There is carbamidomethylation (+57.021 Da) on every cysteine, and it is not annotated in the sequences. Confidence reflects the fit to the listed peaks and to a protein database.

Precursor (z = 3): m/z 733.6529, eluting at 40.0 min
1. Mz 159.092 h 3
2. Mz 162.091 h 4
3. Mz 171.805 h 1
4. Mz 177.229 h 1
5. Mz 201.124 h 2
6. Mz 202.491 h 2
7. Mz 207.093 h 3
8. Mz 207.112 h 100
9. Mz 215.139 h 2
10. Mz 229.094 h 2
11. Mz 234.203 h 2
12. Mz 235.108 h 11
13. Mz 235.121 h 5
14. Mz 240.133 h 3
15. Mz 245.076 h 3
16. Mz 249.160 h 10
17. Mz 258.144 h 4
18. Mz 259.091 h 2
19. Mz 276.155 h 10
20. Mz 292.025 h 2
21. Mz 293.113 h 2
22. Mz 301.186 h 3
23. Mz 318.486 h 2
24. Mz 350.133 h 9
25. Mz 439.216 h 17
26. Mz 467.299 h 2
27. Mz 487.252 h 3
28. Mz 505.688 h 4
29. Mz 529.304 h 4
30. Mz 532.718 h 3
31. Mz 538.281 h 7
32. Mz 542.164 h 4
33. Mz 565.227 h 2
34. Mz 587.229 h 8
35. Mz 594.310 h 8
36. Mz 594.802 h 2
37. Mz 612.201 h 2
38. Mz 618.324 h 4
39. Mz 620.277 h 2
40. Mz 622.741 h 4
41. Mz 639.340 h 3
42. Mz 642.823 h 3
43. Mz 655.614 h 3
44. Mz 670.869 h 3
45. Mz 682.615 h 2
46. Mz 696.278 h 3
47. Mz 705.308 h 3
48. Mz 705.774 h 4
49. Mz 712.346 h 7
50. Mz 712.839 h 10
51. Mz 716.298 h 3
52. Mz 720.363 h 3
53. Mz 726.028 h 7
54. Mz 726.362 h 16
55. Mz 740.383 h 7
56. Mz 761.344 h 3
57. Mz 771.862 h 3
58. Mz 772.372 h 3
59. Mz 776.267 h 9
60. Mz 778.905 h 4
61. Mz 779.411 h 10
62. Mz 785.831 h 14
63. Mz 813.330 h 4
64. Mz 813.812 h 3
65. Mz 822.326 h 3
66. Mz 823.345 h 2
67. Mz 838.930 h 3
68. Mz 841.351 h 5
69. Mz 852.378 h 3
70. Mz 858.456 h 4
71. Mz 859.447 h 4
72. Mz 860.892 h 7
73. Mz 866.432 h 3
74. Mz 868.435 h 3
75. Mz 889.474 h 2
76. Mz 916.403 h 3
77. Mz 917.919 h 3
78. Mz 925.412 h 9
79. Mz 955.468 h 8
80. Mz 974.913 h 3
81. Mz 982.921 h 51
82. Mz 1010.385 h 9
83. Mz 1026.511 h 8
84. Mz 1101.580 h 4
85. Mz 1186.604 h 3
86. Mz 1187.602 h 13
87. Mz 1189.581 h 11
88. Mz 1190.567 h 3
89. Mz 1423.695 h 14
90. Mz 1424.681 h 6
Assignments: 276.155 [y2]; 439.216 [y3]; 538.281 [y4]; 639.340 [y5]; 740.383 [y6]; 868.435 [y7]; 955.468 [y8]; 1026.511 [y9]; 1189.581 [y10]; 1423.695 [y12]; 712.346 [y12^2]; 860.892 [y14^2]; 925.412 [y15^2]; 982.921 [y16^2]; 235.108 [b2]; 350.133 [b3]; 776.267 [b6]; 1010.385 [b8]; 505.688 [b8^2]; 587.229 [b9^2]; 622.741 [b10^2]; 258.144 [y2-18]; 771.862 [y13-18^2]; 772.372 [y13-17^2]; 852.378 [y14-17^2]; 916.403 [y15-18^2]; 822.326 [b14-18^2]; 207.112 [a2]; 201.124 [int TV]; 235.121 [int HP]; 245.076 [int DE]; 293.113 [int YE]; 542.164 [int DECH]
Likeliest peptide: SFDECHPHYASQTTVYEK (confidence 0.99)
Formula: C96H135N25O33S
Calculated monoisotopic mass: 2197.9375 Da
Organism: Homo sapiens
Measured neutral mass: 2197.937 Da
Order not fixed by the main ion series: S1-F2, C5-H6, P7-H8, E17-K18

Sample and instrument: The sample under study is from Homo sapiens. The sample: strain: K562; treatment: none (nuclear proteome); extract: nuclear extract, FASP digest; method: label-free, SAX fractionation; fraction: SAX pH 6. Fragmentation technique: HCD.